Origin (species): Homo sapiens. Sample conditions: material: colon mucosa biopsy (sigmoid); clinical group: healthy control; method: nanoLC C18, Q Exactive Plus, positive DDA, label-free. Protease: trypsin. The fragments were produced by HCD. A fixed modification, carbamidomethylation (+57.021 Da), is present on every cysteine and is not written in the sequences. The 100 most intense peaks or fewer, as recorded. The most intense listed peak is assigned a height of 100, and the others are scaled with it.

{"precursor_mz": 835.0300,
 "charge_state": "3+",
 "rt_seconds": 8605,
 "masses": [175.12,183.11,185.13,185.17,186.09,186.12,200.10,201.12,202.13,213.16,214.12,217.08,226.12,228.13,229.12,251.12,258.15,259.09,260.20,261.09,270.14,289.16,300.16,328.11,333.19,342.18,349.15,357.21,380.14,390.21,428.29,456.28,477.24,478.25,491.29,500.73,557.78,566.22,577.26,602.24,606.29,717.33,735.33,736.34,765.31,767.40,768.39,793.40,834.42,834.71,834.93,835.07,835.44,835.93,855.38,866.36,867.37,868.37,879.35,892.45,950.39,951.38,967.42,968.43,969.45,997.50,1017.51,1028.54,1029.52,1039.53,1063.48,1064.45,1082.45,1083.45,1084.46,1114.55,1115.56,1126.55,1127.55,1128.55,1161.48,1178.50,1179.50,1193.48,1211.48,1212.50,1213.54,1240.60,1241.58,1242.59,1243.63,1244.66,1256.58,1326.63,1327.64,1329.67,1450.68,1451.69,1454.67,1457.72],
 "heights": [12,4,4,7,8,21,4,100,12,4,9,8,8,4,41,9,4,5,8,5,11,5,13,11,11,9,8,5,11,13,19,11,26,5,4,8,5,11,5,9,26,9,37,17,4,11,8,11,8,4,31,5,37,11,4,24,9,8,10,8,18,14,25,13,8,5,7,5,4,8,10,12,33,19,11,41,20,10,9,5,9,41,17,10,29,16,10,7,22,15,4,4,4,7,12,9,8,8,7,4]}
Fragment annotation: int. IA at 185.13; int. AN at 186.09; a2 at 201.12; a2 iso1 at 202.13; int. DT at 217.08; b2 at 229.12; int. KE at 258.15; int. EE at 259.09; int. ME at 261.09; b3 at 300.16; y2 at 333.19; int. ANY at 349.15; y3 at 390.21; y4 at 477.24; y4 iso1 at 478.25; b5 at 577.26; y5 at 606.29; y6-18 at 717.33; y6 at 735.33; y6 iso1 at 736.34; y7 at 866.36; y8-17 at 950.39; y8 at 967.42; y8 iso1 at 968.43; b9 at 1063.48; y9-18 at 1064.45; y9 at 1082.45; y9 iso1 at 1083.45; y9 iso2 at 1084.46; b10-17 at 1161.48; b10 at 1178.50; b10 iso1 at 1179.50; y10-18 at 1193.48; y10 at 1211.48
Rank 1: DIANYNKEDDIEDTMEESGWK selected as M+1
Assignment confidence: 90%
Alternative assignments: none in contention
Molecular formula: C105H156N26O43S | Theoretical neutral mass: 2501.0540 Da | Cleavages seen: 14 of 20 | Protein's organism: Homo sapiens | Stretches of unproven order: D1-I2, N4-Y5, N6-D9, W20-K21